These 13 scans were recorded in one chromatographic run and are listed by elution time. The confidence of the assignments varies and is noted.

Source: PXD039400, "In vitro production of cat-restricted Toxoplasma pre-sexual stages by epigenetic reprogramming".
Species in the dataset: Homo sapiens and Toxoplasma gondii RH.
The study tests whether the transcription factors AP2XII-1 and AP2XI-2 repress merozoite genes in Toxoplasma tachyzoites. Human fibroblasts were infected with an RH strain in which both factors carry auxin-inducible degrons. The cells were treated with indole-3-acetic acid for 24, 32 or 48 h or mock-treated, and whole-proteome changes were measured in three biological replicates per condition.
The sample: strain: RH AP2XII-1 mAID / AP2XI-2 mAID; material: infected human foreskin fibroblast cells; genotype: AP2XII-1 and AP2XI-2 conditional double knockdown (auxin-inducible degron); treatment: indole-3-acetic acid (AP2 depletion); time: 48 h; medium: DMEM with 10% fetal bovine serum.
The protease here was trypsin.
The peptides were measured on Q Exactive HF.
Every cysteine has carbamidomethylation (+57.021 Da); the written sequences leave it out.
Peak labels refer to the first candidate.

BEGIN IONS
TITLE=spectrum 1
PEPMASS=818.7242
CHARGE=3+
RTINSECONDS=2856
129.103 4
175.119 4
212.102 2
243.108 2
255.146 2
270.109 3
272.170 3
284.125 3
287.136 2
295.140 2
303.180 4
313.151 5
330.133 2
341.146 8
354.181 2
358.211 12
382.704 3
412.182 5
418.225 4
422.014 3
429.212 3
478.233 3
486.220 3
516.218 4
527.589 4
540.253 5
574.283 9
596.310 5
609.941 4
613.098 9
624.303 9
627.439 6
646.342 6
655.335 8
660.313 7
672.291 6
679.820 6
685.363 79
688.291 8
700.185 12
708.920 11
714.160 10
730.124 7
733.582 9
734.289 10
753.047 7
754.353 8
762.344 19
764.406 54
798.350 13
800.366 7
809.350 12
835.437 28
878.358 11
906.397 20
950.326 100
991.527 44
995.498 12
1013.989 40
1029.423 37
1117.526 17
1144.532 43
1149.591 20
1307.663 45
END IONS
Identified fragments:
  358.211 y4
  596.310 y6
  764.406 y8
  382.704 y8++
  835.437 y9
  418.225 y9++
  991.527 y11
  1149.591 y13
  1307.663 y15
  287.136 b3
  429.212 b5
  129.103 y1-H2O
  270.109 b3-NH3
  341.146 b4-NH3
  412.182 b5-NH3
  1029.423 b10-H2O
  212.102 int PGG
  313.151 int TPGG
Peptide: QGTAACSENQVGTGTGVAPAHTPGGK with an M+1 precursor
How sure: 0.85
Observed mass: 2453.151 Da (M+1 peak)

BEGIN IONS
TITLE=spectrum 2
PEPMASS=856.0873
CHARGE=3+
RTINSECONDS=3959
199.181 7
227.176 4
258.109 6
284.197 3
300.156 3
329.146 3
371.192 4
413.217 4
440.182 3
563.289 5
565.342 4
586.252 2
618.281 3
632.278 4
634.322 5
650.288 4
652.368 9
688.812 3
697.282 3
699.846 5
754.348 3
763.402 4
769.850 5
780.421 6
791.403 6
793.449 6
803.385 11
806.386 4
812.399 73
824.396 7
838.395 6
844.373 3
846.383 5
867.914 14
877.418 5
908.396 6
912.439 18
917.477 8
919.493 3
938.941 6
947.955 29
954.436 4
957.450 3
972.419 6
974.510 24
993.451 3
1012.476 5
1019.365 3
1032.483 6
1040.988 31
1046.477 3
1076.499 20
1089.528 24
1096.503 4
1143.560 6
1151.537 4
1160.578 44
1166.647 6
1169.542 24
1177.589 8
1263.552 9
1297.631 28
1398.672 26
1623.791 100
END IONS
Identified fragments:
  565.342 y5
  652.368 y6
  780.421 y7
  917.477 y8
  974.510 y9
  1089.528 y10
  1160.578 y11
  1297.631 y12
  1398.672 y13
  699.846 y13++
  1623.791 y15
  912.439 y17++
  947.955 y18++
  1012.476 y19++
  1040.988 y20++
  1076.499 y21++
  1169.542 y23++
  227.176 b2
  284.197 b3
  824.396 b17++
  763.402 y7-NH3
  1143.560 y11-NH3
  803.385 y15-H2O++
  867.914 y16-H2O++
  938.941 y18-H2O++
  1032.483 y20-NH3++
  199.181 a2
  258.109 int GEA
  300.156 int LGE
  329.146 int AGEA
  371.192 int LGEA
  650.288 int PQTHAD
Peptide: LLGEAGEAAEPQTHADGHQSGFLTK with an M+2 precursor
How sure: 0.99
Protein's organism: Toxoplasma gondii | Observed mass: 2565.240 Da (M+2 peak)

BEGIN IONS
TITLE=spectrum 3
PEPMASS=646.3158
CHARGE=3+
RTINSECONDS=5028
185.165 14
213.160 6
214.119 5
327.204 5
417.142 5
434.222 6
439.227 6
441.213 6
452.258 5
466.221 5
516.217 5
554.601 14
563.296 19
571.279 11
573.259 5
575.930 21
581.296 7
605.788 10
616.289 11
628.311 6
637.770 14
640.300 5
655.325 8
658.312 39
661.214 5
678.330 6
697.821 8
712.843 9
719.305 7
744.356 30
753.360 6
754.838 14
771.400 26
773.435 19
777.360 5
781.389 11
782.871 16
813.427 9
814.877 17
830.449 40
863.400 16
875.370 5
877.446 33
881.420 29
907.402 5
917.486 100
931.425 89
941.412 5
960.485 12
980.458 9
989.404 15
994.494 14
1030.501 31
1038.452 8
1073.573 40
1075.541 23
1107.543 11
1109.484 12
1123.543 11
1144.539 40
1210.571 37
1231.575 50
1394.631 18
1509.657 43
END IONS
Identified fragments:
  434.222 y3
  571.279 y4
  658.312 y5
  771.400 y6
  931.425 y7
  466.221 y7++
  1030.501 y8
  1144.539 y9
  1231.575 y10
  616.289 y10++
  1394.631 y11
  697.821 y11++
  1509.657 y12
  213.160 b2
  327.204 b3
  640.300 y5-H2O
  185.165 a2
Peptide: IVNVDYSNVCISHMQR with an M+2 precursor
How sure: 0.99
Protein's organism: Toxoplasma gondii | Observed mass: 1935.926 Da (M+2 peak)

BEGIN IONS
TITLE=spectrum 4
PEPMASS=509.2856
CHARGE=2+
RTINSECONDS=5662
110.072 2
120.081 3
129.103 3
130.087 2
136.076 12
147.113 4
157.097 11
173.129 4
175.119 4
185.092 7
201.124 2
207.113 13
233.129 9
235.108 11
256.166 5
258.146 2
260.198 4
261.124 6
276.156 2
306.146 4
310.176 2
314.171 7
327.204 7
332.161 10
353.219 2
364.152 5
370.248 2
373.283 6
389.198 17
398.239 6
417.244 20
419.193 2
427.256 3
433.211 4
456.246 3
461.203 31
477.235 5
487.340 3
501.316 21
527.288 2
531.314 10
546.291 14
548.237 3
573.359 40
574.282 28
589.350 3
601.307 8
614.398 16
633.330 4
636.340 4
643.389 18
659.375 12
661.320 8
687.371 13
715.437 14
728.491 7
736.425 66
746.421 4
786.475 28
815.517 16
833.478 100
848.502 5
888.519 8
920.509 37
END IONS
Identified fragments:
  147.113 y1
  260.198 y2
  373.283 y3
  573.359 y5
  736.425 y6
  833.478 y7
  417.244 y7++
  920.509 y8
  185.092 b2
  129.103 y1-H2O
  130.087 y1-NH3
  157.097 a2
  207.113 int YA-CO
  233.129 int PY-CO
  235.108 int YA
  261.124 int PY
  314.171 int AEL
  332.161 int PYA
  364.152 int YAE
  419.193 int SPYA
  427.256 int AELL
  461.203 int PYAE
  477.235 int YAEL
  687.371 int PYAELL
  136.076 immonium Y
Peptide: PSPYAELLK
How sure: 0.99
Protein's organism: Toxoplasma gondii | Observed mass: 1016.557 Da

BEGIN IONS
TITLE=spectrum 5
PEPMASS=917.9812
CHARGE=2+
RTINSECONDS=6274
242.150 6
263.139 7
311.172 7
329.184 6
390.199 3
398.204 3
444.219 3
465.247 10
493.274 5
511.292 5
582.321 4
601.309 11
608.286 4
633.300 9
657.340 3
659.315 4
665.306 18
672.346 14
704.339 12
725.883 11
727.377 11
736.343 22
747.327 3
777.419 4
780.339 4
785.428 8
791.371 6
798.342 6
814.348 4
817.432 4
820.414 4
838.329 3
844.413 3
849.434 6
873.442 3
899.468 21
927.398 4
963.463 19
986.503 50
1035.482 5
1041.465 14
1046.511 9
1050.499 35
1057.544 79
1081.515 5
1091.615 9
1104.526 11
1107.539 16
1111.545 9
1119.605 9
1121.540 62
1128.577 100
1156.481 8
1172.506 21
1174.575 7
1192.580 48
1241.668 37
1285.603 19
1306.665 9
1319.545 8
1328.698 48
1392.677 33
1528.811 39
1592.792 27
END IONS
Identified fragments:
  608.286 y5
  665.306 y6
  736.343 y7
  849.434 y8
  963.463 y9
  1050.499 y10
  1121.540 y11
  1192.580 y12
  1392.677 y14
  1592.792 y16
  242.150 b2
  329.184 b3
  601.309 y6-CH4SO
  672.346 y7-CH4SO
  785.428 y8-CH4SO
  899.468 y9-CH4SO
  986.503 y10-CH4SO
  1057.544 y11-CH4SO
  1104.526 y11-NH3
  1128.577 y12-CH4SO
  1174.575 y12-H2O
  1241.668 y13-CH4SO
  1328.698 y14-CH4SO
  1528.811 y16-CH4SO
  311.172 b3-H2O
  511.292 b5-H2O
Peptide: IQSLSLAASNLAGGTM(+15.99)QR with an M+1 precursor
How sure: 0.99
Protein's organism: Toxoplasma gondii | Observed mass: 1833.948 Da (M+1 peak)

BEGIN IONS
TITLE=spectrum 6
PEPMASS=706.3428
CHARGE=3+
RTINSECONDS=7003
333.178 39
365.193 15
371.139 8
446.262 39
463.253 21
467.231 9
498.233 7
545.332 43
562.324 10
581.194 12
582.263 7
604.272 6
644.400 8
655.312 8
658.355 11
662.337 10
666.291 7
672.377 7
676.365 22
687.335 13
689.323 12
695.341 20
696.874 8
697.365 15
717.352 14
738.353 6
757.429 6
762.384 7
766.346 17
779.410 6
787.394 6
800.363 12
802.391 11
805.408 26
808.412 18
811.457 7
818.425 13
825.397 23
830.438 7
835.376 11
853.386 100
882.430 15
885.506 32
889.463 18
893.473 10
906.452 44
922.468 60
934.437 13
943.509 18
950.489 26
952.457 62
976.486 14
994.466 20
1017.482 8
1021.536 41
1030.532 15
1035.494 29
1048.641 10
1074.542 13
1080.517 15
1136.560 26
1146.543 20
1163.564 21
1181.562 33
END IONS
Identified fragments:
  463.253 y4
  562.324 y5
  676.365 y6
  805.408 y7
  906.452 y8
  1035.494 y9
  1163.564 y10
  365.193 b3
  853.386 b7
  952.457 b8
  1080.517 b9
  658.355 y6-H2O
  787.394 y7-H2O
  1017.482 y9-H2O
  1146.543 y10-NH3
  835.376 b7-H2O
  934.437 b8-H2O
  825.397 a7
Peptide: NLHPEDFVQETENVTQSK with an M+2 precursor
How sure: 0.99
Protein's organism: Toxoplasma gondii | Observed mass: 2116.007 Da (M+2 peak)

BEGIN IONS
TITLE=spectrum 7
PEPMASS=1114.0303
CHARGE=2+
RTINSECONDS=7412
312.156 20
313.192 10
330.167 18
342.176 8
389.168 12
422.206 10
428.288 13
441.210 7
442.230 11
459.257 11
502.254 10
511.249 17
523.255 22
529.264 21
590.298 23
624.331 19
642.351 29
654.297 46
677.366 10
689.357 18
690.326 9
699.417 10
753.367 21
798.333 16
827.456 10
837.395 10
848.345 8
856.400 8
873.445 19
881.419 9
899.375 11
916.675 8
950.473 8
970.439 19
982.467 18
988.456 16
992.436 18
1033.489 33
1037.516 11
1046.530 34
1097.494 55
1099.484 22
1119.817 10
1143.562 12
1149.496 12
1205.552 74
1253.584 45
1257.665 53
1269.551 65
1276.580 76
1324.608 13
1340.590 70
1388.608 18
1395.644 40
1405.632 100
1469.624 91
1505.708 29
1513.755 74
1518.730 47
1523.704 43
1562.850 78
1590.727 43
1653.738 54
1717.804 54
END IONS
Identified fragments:
  422.206 y4
  523.255 y5
  654.297 y6
  753.367 y7
  881.419 y8
  1097.494 y10
  1269.551 y12
  1340.590 y13
  1469.624 y14
  1653.738 y16
  330.167 b3
  642.351 b6
  459.257 y5-CH4SO
  590.298 y6-CH4SO
  992.436 y9-H2O
  1205.552 y12-CH4SO
  1276.580 y13-CH4SO
  1405.632 y14-CH4SO
  1717.804 y17-CH4SO
  312.156 b3-H2O
  624.331 b6-H2O
  442.230 int EIQA
Peptide: LSEIQAIEAGDSEQVMTGAM(+15.99)K with an M+3 precursor
How sure: 0.98
Observed mass: 2226.046 Da (M+3 peak)

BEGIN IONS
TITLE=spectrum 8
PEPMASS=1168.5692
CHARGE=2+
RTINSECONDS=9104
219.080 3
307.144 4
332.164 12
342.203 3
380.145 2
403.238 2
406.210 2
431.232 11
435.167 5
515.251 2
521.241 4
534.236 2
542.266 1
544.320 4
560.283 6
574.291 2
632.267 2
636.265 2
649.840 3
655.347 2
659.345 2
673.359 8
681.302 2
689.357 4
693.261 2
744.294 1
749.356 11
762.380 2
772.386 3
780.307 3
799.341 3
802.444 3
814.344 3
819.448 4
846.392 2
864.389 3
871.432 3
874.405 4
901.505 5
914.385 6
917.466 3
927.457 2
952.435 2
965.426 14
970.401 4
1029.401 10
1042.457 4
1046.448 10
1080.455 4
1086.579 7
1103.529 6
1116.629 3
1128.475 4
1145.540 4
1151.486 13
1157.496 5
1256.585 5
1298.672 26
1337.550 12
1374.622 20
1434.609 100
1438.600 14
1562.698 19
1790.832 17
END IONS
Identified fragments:
  307.144 y2
  406.210 y3
  521.241 y4
  636.265 y5
  749.356 y6
  864.389 y7
  965.426 y8
  1080.455 y9
  1151.486 y10
  1337.550 y12
  1434.609 y13
  1562.698 y14
  1790.832 y16
  219.080 b2
  332.164 b3
  431.232 b4
  544.320 b5
  673.359 b6
  655.347 b6-H2O
  403.238 a4
  342.203 int VIE
Peptide: SMLVIEVKPADADTDLDDVCK with an M+2 precursor
How sure: 0.99
Protein's organism: Toxoplasma gondii | Observed mass: 2335.124 Da (M+2 peak)

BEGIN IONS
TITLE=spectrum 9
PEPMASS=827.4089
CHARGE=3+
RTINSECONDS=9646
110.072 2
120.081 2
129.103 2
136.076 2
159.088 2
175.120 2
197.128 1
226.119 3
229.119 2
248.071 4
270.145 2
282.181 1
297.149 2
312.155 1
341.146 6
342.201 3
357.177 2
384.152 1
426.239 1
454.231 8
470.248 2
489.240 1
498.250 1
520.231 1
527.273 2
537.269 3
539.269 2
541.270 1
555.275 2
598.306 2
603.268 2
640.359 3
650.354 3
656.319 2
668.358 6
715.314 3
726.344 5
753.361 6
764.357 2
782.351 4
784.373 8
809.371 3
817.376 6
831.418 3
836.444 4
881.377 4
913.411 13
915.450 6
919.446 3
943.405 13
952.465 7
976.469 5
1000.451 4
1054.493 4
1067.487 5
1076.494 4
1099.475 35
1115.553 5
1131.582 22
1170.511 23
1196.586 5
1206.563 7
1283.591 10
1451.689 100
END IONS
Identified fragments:
  175.120 y1
  470.248 y4
  784.373 y7
  913.411 y8
  1099.475 y10
  1170.511 y11
  1283.591 y12
  1451.689 y14
  726.344 y14++
  248.071 b2
  1196.586 b11
  226.119 int PQ
  229.119 int DI
  282.181 int LPA
  341.146 int PQD
  357.177 int QDI
  454.231 int LPQD
  555.275 int PQDIT
  668.358 int PQDITL
  110.072 immonium H
Peptide: SCLPQDITLPALAGEEGQEAHSR with an M+1 precursor
How sure: 0.90
Observed mass: 2479.205 Da (M+1 peak)

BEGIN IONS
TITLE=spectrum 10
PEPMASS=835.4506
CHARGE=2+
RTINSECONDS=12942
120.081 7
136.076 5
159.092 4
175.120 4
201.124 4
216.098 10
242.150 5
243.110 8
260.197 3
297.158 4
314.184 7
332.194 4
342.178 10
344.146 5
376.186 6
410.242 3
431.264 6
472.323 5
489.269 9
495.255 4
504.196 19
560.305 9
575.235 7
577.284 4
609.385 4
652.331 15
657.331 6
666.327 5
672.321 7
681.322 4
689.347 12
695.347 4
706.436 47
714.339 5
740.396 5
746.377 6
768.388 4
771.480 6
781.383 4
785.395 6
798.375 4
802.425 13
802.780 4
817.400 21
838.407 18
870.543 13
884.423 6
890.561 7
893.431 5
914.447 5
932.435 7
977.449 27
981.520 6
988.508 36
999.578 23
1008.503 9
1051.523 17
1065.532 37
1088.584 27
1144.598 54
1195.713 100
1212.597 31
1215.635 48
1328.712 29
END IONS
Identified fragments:
  175.120 y1
  771.480 y6
  870.543 y7
  999.578 y8
  1195.713 y10
  344.146 b3
  201.124 a2
Peptide: DLDEPVEVQIELLR with an M+2 precursor
How sure: 0.60
Observed mass: 1668.887 Da (M+2 peak)

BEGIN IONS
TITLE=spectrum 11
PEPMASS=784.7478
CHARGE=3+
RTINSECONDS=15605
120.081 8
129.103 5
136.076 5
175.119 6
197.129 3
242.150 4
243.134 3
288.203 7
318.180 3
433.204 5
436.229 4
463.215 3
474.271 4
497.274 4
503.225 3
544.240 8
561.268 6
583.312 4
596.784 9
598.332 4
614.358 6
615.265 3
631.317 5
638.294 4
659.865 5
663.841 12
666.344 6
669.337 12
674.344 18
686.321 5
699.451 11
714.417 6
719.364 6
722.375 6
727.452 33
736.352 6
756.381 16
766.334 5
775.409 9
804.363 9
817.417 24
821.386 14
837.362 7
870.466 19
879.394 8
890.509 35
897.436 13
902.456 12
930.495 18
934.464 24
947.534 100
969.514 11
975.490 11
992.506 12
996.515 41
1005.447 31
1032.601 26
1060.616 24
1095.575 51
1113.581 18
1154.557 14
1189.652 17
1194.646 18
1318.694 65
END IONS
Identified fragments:
  318.180 y3
  433.204 y4
  561.268 y5
  674.344 y6
  821.386 y7
  934.464 y8
  614.358 b6
  727.452 b7
  890.509 b8
  947.534 b9
  474.271 b9++
  1060.616 b10
  1189.652 b11
  1318.694 b12
  659.865 b12++
  129.103 y1-H2O
  544.240 y5-NH3
  804.363 y7-NH3
  870.466 y8-CH4SO
  722.375 y13-H2O++
  930.495 b9-NH3
  699.451 a7
  242.150 int IQ
  243.134 int IE
  136.076 immonium Y
Peptide: RLGVSTIYGIEEVLM(+15.99)IQDNGK with an M+1 precursor
How sure: 0.99
Observed mass: 2351.222 Da (M+1 peak)

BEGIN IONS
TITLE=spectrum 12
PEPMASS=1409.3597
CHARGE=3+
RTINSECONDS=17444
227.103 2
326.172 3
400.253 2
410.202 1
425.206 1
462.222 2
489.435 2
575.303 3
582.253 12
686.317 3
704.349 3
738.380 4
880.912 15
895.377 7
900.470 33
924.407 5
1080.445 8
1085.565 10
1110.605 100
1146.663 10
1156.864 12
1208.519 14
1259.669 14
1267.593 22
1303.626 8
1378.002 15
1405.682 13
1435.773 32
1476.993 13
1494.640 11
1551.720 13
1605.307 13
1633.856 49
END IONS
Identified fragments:
  462.222 y4
  575.303 y5
  704.349 y6
  900.470 y8
  1110.605 y10
  1435.773 y13
  1633.856 y15
  1080.445 b11
  1208.519 b12
  227.103 int PE
  326.172 int PEV
  410.202 int PPTN
  425.206 int PTPE
  582.253 int PPTNGD
Peptide: NAPPTNGDPTDQPDVQLNAVDIDGFPTPEVPLPVELDAEK with an M+1 precursor
How sure: 0.55
Observed mass: 4225.057 Da (M+1 peak)

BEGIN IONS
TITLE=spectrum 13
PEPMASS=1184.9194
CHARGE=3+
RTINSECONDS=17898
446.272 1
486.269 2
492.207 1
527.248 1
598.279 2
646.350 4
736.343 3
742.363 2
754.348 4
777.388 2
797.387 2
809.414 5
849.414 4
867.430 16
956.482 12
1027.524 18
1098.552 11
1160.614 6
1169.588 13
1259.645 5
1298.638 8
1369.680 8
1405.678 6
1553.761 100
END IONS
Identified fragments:
  446.272 y4
  646.350 y6
  809.414 y7
  956.482 y8
  1027.524 y9
  1098.552 y10
  1169.588 y11
  1298.638 y12
  1369.680 y13
  1553.761 y15
  777.388 y15++
  754.348 b11
  867.430 b12
  736.343 b11-H2O
  849.414 b12-H2O
  486.269 int PFLQ
  527.248 int PSAEAA
Peptide: SGGAAGGPAGALPFLQGAQSGSSAPSAEAAAFYAELASR with an M+2 precursor
How sure: 0.90
Protein's organism: Toxoplasma gondii | Observed mass: 3551.736 Da (M+2 peak)